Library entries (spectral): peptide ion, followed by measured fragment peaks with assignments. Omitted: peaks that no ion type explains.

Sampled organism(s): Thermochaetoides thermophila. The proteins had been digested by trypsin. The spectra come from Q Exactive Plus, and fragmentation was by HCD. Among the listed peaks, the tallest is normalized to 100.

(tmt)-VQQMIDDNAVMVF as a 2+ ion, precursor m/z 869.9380
-----
716.3947: 100 = b4
829.4786: 93 = b5
1244.6129: 65 = b9
585.3541: 54 = b3
1059.5302: 50 = b7
1173.5731: 40 = b8
944.5054: 38 = b6
230.1695: 33 = intact tag
345.1028: 26 = internal-DDN
120.0804: 24 = immonium F
1343.6766: 19 = b10
416.1402: 16 = internal-DDNA
457.2962: 15 = b2
104.0527: 14 = immonium M
265.1539: 12 = y2
329.2372: 9 = b1
458.1859: 8 = internal-IDDN
1216.6182: 8 = a9
166.0857: 7 = y1
699.3726: 5 = b4-NH3
-----
Probability correct: 0.99

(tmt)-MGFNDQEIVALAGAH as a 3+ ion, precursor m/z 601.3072
-----
1051.4696: 100 = b7
156.0763: 68 = y1
794.3690: 64 = b5
679.3421: 54 = b4
539.2924: 53 = y6
638.3609: 52 = y7
565.2991: 49 = b3
418.2309: 43 = b2
355.1714: 41 = y4
922.4279: 35 = b6
284.1345: 33 = y3
468.2550: 32 = y5
751.4454: 20 = y8
120.0805: 18 = immonium F
227.1133: 16 = y2
1023.4753: 16 = a7
361.2094: 15 = b1
110.0710: 13 = immonium H
1034.4456: 13 = b7-NH3
1164.5529: 12 = b8
230.1698: 11 = intact tag
537.3044: 9 = a3
880.4883: 9 = y9
244.0920: 8 = internal-DQ
777.3444: 7 = b5-NH3
230.0766: 6 = internal-ND
284.1962: 6 = internal-IVA
258.1076: 6 = internal-QE
313.1855: 5 = internal-ALAG
-----
Probability correct: 0.99

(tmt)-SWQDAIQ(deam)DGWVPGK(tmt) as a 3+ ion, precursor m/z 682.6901
-----
530.3486: 100 = y3
159.0912: 35 = immonium W
1231.5759: 33 = b9
817.4026: 29 = b5
265.6779: 22 = y3++
930.4872: 20 = b6
746.3655: 17 = b4
433.2958: 15 = y2
376.2744: 13 = y1
629.4171: 10 = y4
230.1695: 9 = intact tag
1174.5544: 9 = b8
1059.5294: 7 = b7
902.4894: 4 = a6
1417.6526: 4 = b10
1389.6522: 3 = a10
631.3382: 3 = b3
503.2819: 3 = b2
302.0968: 2 = internal-Q(deam)DG
216.1130: 2 = internal-GW-CO
244.1073: 2 = internal-GW
254.1493: 2 = internal-VPG
315.2121: 2 = y4++
-----
Probability correct: 0.99

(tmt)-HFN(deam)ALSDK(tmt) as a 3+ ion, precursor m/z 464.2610
-----
578.3336: 100 = y3
315.1651: 98 = b3++
629.3234: 66 = b3
700.3607: 54 = b4
376.2747: 47 = y1
491.3016: 34 = y2
367.2281: 32 = b1
350.6835: 29 = b4++
230.1697: 25 = intact tag
120.0805: 17 = immonium F
691.4179: 11 = y4
672.3656: 6 = a4
514.2969: 6 = b2
110.0711: 5 = immonium H
339.2335: 5 = a1
762.4562: 4 = y5
560.3223: 4 = y3-H2O
263.1020: 3 = internal-FN(deam)
813.4454: 3 = b5
486.3019: 3 = a2
184.1178: 3 = b1++
257.6517: 2 = b2++
175.0709: 2 = internal-SD-CO
203.0657: 2 = internal-SD
785.4490: 2 = a5
201.1230: 1 = internal-LS
173.1282: 1 = internal-LS-CO
-----
Probability correct: 0.99